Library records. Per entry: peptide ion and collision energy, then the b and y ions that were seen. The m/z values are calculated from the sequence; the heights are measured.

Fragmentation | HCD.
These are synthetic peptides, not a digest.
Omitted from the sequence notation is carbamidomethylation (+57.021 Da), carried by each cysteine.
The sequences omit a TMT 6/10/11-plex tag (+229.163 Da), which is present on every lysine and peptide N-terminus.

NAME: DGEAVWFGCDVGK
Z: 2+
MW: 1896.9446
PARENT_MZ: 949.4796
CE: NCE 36
Mass               relative abundance ion
345.197            270                b1
376.276            280                y1
402.219            80                 b2
433.297            500                y2
531.261            579                b3
532.366            669                y3
602.298            939                b4
647.393            150                y4
701.367            999                b5
807.423            120                y5
864.445            519                y6
887.446            400                b6
1011.513           500                y7
1034.514           210                b7
1091.536           80                 b8
1197.592           539                y8
1251.567           20                 b9
1296.661           150                y9
1366.594           280                b10
1465.662           50                 b11
1522.683           20                 b12
1553.762           120                y12
END

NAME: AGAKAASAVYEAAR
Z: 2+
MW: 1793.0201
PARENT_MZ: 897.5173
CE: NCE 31
Mass               relative abundance ion
175.119            779                y1
301.207            529                b1
317.193            879                y3
358.229            220                b2
429.266            270                b3
593.371            440                b9^2
609.299            300                y5
674.903            260                b10^2
683.388            170                y11^2
708.367            220                y6
739.424            999                b11^2
747.417            899                y13^2
774.943            999                b12^2
786.524            490                b4
810.461            719                b13^2
857.561            220                b5
866.437            290                y8
937.474            410                y9
1008.511           410                y10
1015.630           180                b7
1477.842           370                b11
1493.827           230                y13
END

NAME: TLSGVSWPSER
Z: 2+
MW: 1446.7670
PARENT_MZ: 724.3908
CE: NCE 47
Mass               relative abundance ion
175.119            999                y1
304.162            100                y2
331.218            729                b1
391.194            50                 y3
444.302            280                b2
488.246            310                y4
531.334            290                b3
588.355            629                b4
674.326            70                 y5
687.424            300                b5
761.358            20                 y6
774.456            170                b6
917.448            30                 y8
1004.480           30                 y9
1117.564           20                 y10
END

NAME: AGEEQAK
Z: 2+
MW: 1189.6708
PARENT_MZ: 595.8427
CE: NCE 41
Mass               relative abundance ion
301.207            400                b1
358.229            250                b2
376.276            999                y1
447.313            460                y2
487.271            400                b3
616.314            440                b4
704.414            280                y4
744.373            490                b5
815.410            480                b6
833.457            270                y5
890.478            450                y6
END

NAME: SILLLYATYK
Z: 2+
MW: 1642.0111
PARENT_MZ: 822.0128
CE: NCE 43
Mass               relative abundance ion
317.202            659                b1
376.276            659                y1
430.286            689                b2
539.339            270                y2
543.370            999                b3
640.387            240                y3
656.454            659                b4
711.424            190                y4
769.539            380                b5
874.487            190                y5
932.602            150                b6
987.571            140                y6
END

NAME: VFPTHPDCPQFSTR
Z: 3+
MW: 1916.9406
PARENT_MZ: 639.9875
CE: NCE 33
Mass               relative abundance ion
175.119            170                y1
276.167            30                 y2
329.239            220                b1
363.199            90                 y3
368.193            60                 y6^2
406.237            210                b5^2
476.307            509                b2
510.267            130                y4
512.277            290                b7^2
554.248            639                y9^2
573.360            80                 b3
592.292            80                 b8^2
622.777            90                 y10^2
638.326            70                 y5
674.407            999                b4
704.848            60                 b10^2
721.828            40                 y12^2
735.378            719                y6
795.362            20                 y13^2
811.466            420                b5
895.409            509                y7
1010.436           230                y8
1107.489           629                y9
END

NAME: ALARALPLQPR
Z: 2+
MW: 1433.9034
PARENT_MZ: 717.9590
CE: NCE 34
Mass               relative abundance ion
175.119            525                y1
272.172            679                y2
301.207            628                b1
356.737            62                 b5^2
400.230            93                 y3
413.279            134                b6^2
414.291            474                b2
461.805            227                b7^2
475.798            51                 y8^2
485.328            237                b3
511.317            93                 y9^2
513.314            82                 y4
518.347            258                b8^2
567.859            93                 y10^2
582.377            999                b9^2
610.367            525                y5
641.430            237                b4
712.467            113                b5
723.451            185                y6
794.488            474                y7
825.551            185                b6
922.604            41                 b7
1035.688           330                b8
1134.711           62                 y10
1163.746           598                b9
END

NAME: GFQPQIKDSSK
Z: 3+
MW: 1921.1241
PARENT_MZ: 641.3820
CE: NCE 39
Mass               relative abundance ion
287.192            240                b1
376.276            190                y1
434.260            460                b2
463.308            160                y2
511.816            170                y5^2
550.340            769                y3
562.319            999                b3
568.358            120                y6^2
629.390            160                b7^2
632.387            40                 y7^2
659.371            70                 b4
665.367            330                y4
680.914            959                y8^2
686.903            609                b8^2
730.419            70                 b9^2
744.943            70                 y9^2
773.935            50                 b10^2
787.430            210                b5
818.477            60                 y10^2
900.514            100                b6
1022.625           80                 y5
1360.820           60                 y8
END

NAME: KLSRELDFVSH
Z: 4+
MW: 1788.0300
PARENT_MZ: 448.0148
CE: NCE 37
Mass               relative abundance ion
156.077            539                y1
243.109            170                y2
294.218            20                 b1^2
315.220            20                 b4^3
342.177            20                 y3
350.760            20                 b2^2
358.234            40                 b5^3
394.276            20                 b3^2
395.929            20                 b6^3
434.271            999                b7^3
483.294            180                b8^3
489.246            30                 y4
516.317            120                b9^3
545.327            160                b10^3
604.273            10                 y5
650.903            360                b7^2
724.437            140                b8^2
773.971            30                 b9^2
END

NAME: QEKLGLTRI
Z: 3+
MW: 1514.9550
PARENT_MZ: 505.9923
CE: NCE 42
Mass               relative abundance ion
132.102            80                 y1
288.203            70                 y2
358.229            310                b1
389.251            80                 y3
422.768            460                b3^2
479.310            230                b4^2
487.271            190                b2
502.335            30                 y4
507.821            999                b5^2
515.353            110                y7^2
559.356            210                y5
564.363            420                b6^2
579.874            100                y8^2
614.887            330                b7^2
672.440            160                y6
1158.741           10                 y8
END

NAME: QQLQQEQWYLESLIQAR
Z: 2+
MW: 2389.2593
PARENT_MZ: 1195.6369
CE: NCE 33
Mass               relative abundance ion
175.119            423                y1
246.156            169                y2
358.229            880                b1
374.215            322                y3
486.287            999                b2
487.299            423                y4
599.371            660                b3
600.383            322                y5
687.415            525                y6
727.430            576                b4
816.457            203                y7
855.489            356                b5
929.541            305                y8
984.531            390                b6
1092.605           288                y9
1112.590           356                b7
1278.684           203                y10
1298.669           152                b8
1406.743           152                y11
1461.732           102                b9
1535.785           85                 y12
1574.816           34                 b10
1663.844           85                 y13
1703.859           51                 b11
1791.902           85                 y14
1904.986           34                 y15
END

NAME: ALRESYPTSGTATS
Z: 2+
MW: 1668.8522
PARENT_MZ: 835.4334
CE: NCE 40
Mass               relative abundance ion
106.050            100                y1
207.098            810                y2
301.207            477                b1
414.291            289                b2
523.795            422                b7^2
570.393            178                b3
574.319            366                b8^2
617.835            400                b9^2
646.346            999                b10^2
696.870            699                b11^2
721.336            100                y8
732.388            200                b12^2
782.912            100                b13^2
786.467            289                b5
949.530            488                b6
1147.631           133                b8
1291.684           200                b10
1392.732           111                b11
END

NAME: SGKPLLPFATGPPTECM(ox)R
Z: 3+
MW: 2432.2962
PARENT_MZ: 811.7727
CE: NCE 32
Mass               relative abundance ion
175.119            30                 y1
317.202            20                 b1
366.244            80                 b3^2
453.694            100                y7^2
471.313            320                b5^2
482.185            30                 y3
527.855            999                b6^2
576.381            40                 b7^2
649.915            230                b8^2
685.434            220                b9^2
690.308            50                 y12^2
731.482            40                 b3
735.958            150                b10^2
764.469            180                b11^2
809.328            40                 y6
906.381            70                 y7
941.618            30                 b5
963.402            60                 y8
976.567            10                 b15^2
1054.703           90                 b6
1064.450           40                 y9
1135.487           30                 y10
1379.608           40                 y12
END